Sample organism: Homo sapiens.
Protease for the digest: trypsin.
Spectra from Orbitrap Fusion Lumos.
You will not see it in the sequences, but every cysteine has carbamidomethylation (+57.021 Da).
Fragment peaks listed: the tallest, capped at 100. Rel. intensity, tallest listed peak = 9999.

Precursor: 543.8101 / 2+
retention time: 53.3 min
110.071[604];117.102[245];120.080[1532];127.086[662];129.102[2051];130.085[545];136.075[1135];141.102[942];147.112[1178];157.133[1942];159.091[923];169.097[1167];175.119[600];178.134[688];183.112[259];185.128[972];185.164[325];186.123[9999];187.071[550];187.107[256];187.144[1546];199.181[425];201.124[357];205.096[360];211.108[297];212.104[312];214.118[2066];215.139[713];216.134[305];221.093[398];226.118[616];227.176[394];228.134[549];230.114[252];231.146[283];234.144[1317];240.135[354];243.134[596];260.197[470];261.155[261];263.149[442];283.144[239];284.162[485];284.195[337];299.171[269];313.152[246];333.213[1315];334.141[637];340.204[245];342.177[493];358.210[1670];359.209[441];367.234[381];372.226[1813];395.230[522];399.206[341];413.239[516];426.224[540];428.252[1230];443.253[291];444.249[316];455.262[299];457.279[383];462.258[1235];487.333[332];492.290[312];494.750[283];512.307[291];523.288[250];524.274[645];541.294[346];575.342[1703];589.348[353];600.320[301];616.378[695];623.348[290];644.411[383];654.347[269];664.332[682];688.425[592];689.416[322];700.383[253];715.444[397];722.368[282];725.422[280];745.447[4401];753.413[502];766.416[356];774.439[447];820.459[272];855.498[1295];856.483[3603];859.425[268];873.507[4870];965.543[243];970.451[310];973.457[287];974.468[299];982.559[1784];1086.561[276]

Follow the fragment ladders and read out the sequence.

The precursor at m/z 543.8101 with charge 2+ has a neutral mass of 1085.606 Da.

With water plus a proton (19.018) as the starting point, the y ladder from the C-terminus reads:
y1 147.112: +128.094 = K
y2 234.144: +87.032 = S
y3 333.213: +99.069 = V
y4 462.258: +129.045 = E
y5 575.342: +113.084 = L/I
y6 688.425: +113.083 = L/I
y7 745.447: +57.022 = G
y8 873.507: +128.060 = Q
Final y -> MH+: 213.11 = a gap that may be G + R, or N + V (this step gives no order)

b series, read from the N-terminus, beginning at a proton (1.007):
b2 214.118: +213.111 = a gap that may be G + R, or N + V (this step gives no order)
b3 342.177: +128.059 = Q
b4 399.206: +57.029 = G

These steps get as far as [213.111 Da]QGLLEVSK, leaving the gaps open. L = Leu or Ile.

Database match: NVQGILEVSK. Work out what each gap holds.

NV weighs 213.111, for the gap of 213.111.
Peptide mass: 1085.608 Da (calculated).

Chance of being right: 99%
Identified fragments: 147.112 = y1+; 234.144 = y2+; 333.213 = y3+; 462.258 = y4+; 575.342 = y5+; 688.425 = y6+; 745.447 = y7+; 873.507 = y8+; 214.118 = b2+; 342.177 = b3+; 399.206 = b4+; 129.102 = y1-H2O+; 130.085 = y1-NH3+; 216.134 = y2-H2O+; 444.249 = y4-H2O+; 855.498 = y8-H2O+; 856.483 = y8-NH3+; 428.252 = y8-H2O++; 186.123 = a2+; 169.097 = int VS-H2O; 187.107 = int VS; 199.181 = int IL-CO; 215.139 = int LE-CO; 227.176 = int IL; 228.134 = int VQ; 243.134 = int LE; 284.195 = int GIL; 299.171 = int QGI; 413.239 = int GILE